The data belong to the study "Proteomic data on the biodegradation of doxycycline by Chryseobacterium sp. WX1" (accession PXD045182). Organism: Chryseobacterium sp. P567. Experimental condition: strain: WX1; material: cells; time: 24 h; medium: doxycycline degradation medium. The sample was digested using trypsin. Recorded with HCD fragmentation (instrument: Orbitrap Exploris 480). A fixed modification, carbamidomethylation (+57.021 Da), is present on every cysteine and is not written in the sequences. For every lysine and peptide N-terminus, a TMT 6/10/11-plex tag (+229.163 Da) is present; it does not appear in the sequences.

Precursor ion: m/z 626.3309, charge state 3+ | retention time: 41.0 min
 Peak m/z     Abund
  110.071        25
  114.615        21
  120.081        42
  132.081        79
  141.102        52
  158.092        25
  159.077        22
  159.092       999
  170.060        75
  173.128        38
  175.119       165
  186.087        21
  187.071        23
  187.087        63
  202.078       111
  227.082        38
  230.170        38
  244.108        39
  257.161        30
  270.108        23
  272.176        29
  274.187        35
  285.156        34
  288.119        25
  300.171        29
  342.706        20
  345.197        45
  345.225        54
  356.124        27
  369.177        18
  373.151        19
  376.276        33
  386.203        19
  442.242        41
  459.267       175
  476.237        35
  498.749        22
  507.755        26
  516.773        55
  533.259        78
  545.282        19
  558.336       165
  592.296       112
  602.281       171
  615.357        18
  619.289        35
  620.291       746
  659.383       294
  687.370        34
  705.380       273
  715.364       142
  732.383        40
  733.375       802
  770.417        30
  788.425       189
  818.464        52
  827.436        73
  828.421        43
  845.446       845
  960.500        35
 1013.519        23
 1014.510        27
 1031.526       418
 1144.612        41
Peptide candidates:
1. DMGSILWGETVNAVR, confident, 99%
Modifications: only the fixed ones
Theoretical neutral mass: 1875.9716 Da
Matched intensity: 87%
Protein: Lipoyl synthase (lipA, A0A1Z3VXC1)
Residues the ladder does not order: none
Matched peaks: y1 = 175.119 | y2 = 274.187 | y3 = 345.225 | y4 = 459.267 | y5 = 558.336 | y6 = 659.383 | y7 = 788.425 | y8 = 845.446 | y9 = 1031.526 | y10 = 1144.612 | b1 = 345.197 | b2 = 476.237 | b3 = 533.259 | b4 = 620.291 | b5 = 733.375 | y1-NH3 = 158.092 | y2-NH3 = 257.161 | y4-NH3 = 442.242 | y7-H2O = 770.417 | y7-NH3^2 = 386.203 | y8-H2O = 827.436 | y8-NH3 = 828.421 | y9-H2O = 1013.519 | y9-NH3^2 = 507.755 | b4-H2O = 602.281 | b5-H2O = 715.364 | a4 = 592.296 | a5 = 705.380 | int. GE-CO = 159.077 | int. NA = 186.087 | int. GE = 187.071 | int. WG = 244.108 | int. GET-H2O = 270.108 | int. LW-CO = 272.176 | int. VNA = 285.156 | int. GET = 288.119 | int. LW = 300.171 | int. WGE = 373.151 | immonium W = 159.092 | intact tag = 230.170